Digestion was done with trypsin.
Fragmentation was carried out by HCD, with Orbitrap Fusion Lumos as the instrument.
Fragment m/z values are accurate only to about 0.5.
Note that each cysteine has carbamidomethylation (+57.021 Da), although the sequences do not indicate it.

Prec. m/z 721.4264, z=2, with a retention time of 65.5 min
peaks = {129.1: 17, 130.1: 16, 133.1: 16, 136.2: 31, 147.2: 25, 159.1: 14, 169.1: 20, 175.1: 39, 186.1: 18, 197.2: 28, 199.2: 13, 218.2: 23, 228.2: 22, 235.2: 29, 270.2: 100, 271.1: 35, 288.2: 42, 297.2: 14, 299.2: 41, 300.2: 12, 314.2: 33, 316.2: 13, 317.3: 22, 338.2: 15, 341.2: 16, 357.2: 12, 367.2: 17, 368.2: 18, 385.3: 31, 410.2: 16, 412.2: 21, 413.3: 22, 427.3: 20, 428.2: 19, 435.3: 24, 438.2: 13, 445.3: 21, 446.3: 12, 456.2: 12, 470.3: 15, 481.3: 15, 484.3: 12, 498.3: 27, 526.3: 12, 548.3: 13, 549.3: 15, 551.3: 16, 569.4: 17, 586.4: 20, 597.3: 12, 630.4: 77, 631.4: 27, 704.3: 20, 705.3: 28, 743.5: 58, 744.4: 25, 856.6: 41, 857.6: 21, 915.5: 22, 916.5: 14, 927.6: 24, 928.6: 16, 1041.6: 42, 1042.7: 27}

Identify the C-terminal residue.
Lysine, i.e. K.

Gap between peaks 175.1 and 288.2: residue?
The spacing of 113.1 matches leucine or isoleucine (L/I), whose residue mass is 113.1.

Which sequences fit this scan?
SSLLNALLGQQVAK
Conf.: confident, 99%
Could also be: none close

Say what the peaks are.
147.2	y1+
218.2	y2+
317.3	y3+
445.3	y4+
630.4	y6+
743.5	y7+
856.6	y8+
927.6	y9+
1041.6	y10+
175.1	b2+
288.2	b3+
586.4	b6+
129.1	y1-H2O+
299.2	y3-H2O+
427.3	y4-H2O+
270.2	b3-H2O+
498.3	b5-NH3+
569.4	b6-NH3+
631.4	y6+ M+1
744.4	y7+ M+1
857.6	y8+ M+1
928.6	y9+ M+1
1042.7	y10+ M+1

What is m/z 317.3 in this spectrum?
The ion y3+ accounts for m/z 317.3: the last 3 residues (VAK), charge 1+.

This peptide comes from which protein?
EngB-type G domain-containing protein (Tb07.22O10.800, Q57XL1), residues 234 to 247.

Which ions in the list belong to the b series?
b2, b3 and b6.

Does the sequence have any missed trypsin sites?
No missed sites.